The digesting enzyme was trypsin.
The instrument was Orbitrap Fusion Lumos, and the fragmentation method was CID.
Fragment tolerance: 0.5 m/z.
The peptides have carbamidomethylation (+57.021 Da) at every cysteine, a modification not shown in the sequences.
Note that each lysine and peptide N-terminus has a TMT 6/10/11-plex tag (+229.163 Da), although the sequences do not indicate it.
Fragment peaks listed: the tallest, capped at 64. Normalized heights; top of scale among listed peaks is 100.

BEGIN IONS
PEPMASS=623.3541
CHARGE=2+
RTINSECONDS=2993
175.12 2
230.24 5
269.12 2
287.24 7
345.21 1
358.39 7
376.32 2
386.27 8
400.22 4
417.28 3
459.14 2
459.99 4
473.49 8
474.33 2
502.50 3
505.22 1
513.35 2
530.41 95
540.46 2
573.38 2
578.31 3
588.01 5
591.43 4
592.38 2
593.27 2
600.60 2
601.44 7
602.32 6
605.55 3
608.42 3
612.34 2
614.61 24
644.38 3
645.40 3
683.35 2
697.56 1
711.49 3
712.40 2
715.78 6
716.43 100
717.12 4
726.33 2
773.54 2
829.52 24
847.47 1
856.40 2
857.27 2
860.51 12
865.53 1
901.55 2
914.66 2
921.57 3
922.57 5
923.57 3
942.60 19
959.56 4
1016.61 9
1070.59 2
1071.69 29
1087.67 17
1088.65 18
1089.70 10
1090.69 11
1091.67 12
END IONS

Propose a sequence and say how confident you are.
{"GVSQDLLER": 0.99}

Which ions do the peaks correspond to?
b5 = 716.43; y4 = 530.41; b8 = 1071.69; b6 = 829.52; precursor-H2O++ = 614.61; b7 = 942.60; y7 = 860.51; b3 = 473.49; b2 = 386.27; b4 = 601.44; a2 = 358.39; y8 = 959.56; y3-NH3 = 400.22; y3 = 417.28; b3 13C = 474.33; a4 = 573.38; y6 = 773.54; y1 = 175.12